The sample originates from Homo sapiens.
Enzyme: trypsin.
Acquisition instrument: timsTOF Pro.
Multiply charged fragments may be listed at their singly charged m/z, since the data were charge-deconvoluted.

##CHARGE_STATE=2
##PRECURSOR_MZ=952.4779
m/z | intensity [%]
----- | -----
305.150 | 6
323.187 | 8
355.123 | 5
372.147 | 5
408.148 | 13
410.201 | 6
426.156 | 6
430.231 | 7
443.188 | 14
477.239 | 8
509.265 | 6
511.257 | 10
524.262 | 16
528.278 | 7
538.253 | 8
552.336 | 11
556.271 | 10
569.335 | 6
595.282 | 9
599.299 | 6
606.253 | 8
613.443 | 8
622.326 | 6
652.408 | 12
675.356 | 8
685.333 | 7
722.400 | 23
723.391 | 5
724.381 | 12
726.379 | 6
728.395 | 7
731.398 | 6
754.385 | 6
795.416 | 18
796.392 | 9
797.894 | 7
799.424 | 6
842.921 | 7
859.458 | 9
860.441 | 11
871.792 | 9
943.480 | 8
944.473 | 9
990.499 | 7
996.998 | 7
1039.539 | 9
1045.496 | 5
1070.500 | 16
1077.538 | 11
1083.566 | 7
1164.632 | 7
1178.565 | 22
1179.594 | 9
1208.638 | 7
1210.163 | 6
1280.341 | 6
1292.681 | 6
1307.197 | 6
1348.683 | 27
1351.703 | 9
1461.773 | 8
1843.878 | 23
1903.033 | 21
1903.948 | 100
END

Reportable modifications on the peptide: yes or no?
None.

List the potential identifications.
ANEQLGLTSMHTLWFR
Confidence: very strong, 99%
Not ruled out: none found

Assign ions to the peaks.
1903.948: parent
1348.683: y11
722.400: y5
1178.565: y9
795.416: y13²⁺
443.188: b4
1077.538: y8
556.271: b5
595.282: b6-H2O
859.458: y6
1461.773: y12
943.480: parent-H2O²⁺
528.278: a5
990.499: y7
726.379: b7
426.156: b4-NH3
731.398: y12²⁺
1045.496: b10

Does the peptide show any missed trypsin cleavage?
None.

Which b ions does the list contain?
b4, b5, b7 and b10.

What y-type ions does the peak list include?
y5, y6, y7, y8, y9, y11, y12 and y13.